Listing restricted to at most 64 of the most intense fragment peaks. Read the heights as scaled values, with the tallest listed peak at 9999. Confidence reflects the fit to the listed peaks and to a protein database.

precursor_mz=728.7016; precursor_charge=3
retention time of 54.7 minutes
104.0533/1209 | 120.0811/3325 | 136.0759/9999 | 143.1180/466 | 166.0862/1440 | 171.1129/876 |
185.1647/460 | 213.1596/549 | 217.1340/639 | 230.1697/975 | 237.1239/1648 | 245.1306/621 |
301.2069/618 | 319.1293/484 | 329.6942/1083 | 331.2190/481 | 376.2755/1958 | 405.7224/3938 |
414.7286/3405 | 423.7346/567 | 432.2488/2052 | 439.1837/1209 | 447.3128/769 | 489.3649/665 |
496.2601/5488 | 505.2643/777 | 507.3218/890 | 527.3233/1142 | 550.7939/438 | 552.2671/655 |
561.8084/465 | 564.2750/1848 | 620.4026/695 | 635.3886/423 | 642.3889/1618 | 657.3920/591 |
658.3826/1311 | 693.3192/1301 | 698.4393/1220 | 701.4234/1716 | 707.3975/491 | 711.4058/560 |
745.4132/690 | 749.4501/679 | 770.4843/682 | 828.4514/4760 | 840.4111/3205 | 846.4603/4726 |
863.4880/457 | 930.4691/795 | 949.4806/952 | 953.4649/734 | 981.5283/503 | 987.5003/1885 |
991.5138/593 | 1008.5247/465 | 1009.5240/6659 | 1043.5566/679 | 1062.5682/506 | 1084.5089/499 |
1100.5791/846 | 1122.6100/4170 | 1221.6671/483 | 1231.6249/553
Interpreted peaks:
m/z 564.2750: y6
m/z 693.3192: y7
m/z 953.4649: y9
m/z 1084.5089: y10
m/z 987.5003: b7
m/z 1100.5791: b8
m/z 1231.6249: b9
m/z 707.3975: b5-H2O
m/z 104.0533: Imm-M
m/z 120.0811: Imm-F
m/z 230.1697: intact tag
Matches:
  [TMT6plex]-PAEPTDFLMLFEGSTSGR: 80%

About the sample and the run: Organism: Rattus norvegicus. Experimental condition: material: adenohypophysis; multiplexed conditions: negative control and GnRH (gonadorelin) treated. Digest: trypsin. The instrument in this experiment was Q Exactive HF; ions were fragmented by HCD.